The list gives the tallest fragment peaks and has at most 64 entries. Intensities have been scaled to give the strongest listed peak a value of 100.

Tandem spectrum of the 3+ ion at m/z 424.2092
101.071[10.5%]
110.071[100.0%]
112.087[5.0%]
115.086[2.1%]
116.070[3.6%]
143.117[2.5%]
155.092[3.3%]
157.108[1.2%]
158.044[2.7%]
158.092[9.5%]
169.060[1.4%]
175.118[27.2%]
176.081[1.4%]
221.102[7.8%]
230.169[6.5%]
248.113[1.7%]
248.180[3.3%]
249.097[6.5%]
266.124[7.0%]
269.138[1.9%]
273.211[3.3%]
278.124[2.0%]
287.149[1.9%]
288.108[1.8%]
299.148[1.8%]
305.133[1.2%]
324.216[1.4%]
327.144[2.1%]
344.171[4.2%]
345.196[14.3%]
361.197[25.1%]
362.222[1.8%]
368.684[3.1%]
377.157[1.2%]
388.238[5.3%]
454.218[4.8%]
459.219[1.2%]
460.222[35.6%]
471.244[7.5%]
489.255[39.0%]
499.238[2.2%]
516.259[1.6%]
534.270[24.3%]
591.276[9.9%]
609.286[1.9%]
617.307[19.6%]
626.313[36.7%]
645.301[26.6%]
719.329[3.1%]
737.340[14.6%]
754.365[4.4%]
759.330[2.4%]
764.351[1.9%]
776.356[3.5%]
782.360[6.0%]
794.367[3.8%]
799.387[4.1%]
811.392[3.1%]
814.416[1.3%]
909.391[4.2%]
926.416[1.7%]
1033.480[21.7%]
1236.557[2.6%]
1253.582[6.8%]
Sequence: [TMT6plex]-DDGQHQWR
How sure: firm, 99%
Molecular formula: C51[13C]4H80N17[15N]O17
Calculated mass: 1269.6053 Da
Error: +0.3 ppm
Share of listed intensity explained: 73%
From protein: Diacylglycerol kinase (NEMVEDRAFT_v1g184530, A7S1H8)
Location: 182-189
Taxon: Nematostella vectensis
Identified fragments:
  101.07 imm Q
  110.07 imm H
  112.09 imm R-NH3
  157.11 y(1)-H2O
  158.09 y(1)-NH3
  175.12 y(1)
  230.17 intact tag
  266.12 int. QH
  344.17 y(2)-NH3
  345.20 b(1)
  361.20 y(2)
  460.22 b(2)
  471.24 y(3)-H2O
  489.26 y(3)
  499.24 b(3)-H2O
  609.29 y(4)-NH3
  617.31 a(4)
  626.31 y(4)
  645.30 b(4)
  737.34 y(5)-NH3
  754.37 y(5)
  764.35 b(5)-H2O
  782.36 b(5)
  794.37 y(6)-NH3
  811.39 y(6)
  909.39 y(7)-NH3
  926.42 y(7)

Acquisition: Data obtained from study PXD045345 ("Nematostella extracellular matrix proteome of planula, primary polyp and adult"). Organism: Nematostella vectensis. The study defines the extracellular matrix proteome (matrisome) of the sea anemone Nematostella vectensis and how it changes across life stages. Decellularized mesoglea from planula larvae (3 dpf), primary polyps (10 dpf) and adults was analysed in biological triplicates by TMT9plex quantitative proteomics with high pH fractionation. Sample conditions: material: decellularized mesoglea (extracellular matrix). The protein sample was treated with trypsin for digestion. For these measurements the instrument was Q Exactive.